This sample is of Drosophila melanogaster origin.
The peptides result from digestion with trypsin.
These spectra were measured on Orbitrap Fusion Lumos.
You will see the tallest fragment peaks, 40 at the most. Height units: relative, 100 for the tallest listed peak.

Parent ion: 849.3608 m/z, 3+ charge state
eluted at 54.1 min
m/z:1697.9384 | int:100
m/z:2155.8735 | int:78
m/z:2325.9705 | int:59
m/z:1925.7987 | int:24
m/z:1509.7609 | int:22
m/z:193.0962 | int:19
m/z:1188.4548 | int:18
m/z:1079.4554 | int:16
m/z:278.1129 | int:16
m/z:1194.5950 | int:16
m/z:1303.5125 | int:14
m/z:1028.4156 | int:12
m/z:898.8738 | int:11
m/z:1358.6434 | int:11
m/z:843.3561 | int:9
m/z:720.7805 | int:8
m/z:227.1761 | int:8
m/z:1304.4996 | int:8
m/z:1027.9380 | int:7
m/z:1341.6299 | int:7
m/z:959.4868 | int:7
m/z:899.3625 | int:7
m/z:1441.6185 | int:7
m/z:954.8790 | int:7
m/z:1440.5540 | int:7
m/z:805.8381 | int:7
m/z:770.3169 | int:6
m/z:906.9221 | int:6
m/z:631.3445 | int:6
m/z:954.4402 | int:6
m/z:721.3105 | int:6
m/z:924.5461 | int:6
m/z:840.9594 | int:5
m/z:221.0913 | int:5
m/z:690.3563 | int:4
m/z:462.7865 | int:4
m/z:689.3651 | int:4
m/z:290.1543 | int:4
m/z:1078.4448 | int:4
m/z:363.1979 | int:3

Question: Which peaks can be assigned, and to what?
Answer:
ion	m/z
y6	843.3561
y9	1188.4548
y10	1303.5125
y11	1440.5540
y11(2+)	720.7805
y12(2+)	770.3169
y13(2+)	805.8381
y14(2+)	898.8738
y15	1925.7987
y17	2155.8735
y17(2+)	1078.4448
y19	2325.9705
b2	221.0913
b3	278.1129
y15-NH3(2+)	954.8790
a2	193.0962

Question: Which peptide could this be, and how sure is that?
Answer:
1. GYGLTEEWAVHDGQC[+57.0215]YNFEDR: 99%

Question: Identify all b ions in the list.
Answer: b2 and b3.

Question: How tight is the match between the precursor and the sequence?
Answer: By calculation the m/z is 849.3608, which means an error of 0.0 ppm.